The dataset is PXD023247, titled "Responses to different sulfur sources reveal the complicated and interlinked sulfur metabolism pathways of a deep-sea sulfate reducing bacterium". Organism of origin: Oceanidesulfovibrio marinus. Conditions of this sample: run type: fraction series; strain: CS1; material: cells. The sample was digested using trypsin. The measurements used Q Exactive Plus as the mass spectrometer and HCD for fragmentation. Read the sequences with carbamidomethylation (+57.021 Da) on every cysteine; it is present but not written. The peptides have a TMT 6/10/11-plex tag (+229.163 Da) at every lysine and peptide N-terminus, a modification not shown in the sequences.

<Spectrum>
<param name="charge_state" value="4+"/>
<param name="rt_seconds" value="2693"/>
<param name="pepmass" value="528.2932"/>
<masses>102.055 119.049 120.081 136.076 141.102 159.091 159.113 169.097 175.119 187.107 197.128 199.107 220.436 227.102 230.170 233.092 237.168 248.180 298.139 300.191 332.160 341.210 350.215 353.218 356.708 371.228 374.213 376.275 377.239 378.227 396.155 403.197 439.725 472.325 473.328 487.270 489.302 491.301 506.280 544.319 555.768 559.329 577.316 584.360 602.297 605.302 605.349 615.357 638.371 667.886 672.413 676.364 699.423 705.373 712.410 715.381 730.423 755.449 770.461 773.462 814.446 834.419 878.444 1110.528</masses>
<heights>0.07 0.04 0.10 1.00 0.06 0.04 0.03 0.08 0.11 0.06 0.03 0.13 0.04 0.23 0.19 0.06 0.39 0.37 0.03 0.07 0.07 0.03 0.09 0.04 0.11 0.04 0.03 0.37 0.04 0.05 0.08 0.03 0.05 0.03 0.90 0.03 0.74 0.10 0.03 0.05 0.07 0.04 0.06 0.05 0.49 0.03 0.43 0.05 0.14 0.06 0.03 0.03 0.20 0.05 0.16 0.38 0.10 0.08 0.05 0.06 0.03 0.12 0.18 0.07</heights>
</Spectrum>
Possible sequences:
1) EGADIYYSVIAPEPK: very strong
Formula: C92[13C]8H154N18[15N]2O29 | Calculated mass: 2109.1400 Da | Error: +1.8 ppm | Bonds covered: 8 of 14 | Protein's organism: Oceanidesulfovibrio marinus
Peak labels:
| m/z | ion |
|---|---|
| 376.275 | y1 +K |
| 473.328 | y2 +P |
| 237.168 | y2++ |
| 699.423 | y4 +PE |
| 350.215 | y4++ |
| 770.461 | y5 +A |
| 487.270 | b3 +EGA |
| 602.297 | b4 +D |
| 715.381 | b5 +I |
| 878.444 | b6 +Y |
| 584.360 | y3-H2O |
| 341.210 | y4-H2O++ |
| 1110.528 | b8-H2O |
| 141.102 | AP-CO internal |
| 159.113 | SV-CO internal |
| 169.097 | AP internal |
| 187.107 | SV internal |
| 199.107 | PE-CO internal |
| 227.102 | PE internal |
| 298.139 | APE internal |
| 300.191 | SVI internal |
| 371.228 | SVIA internal |
| 102.055 | Imm-E |
| 136.076 | Imm-Y |
| 230.170 | intact tag |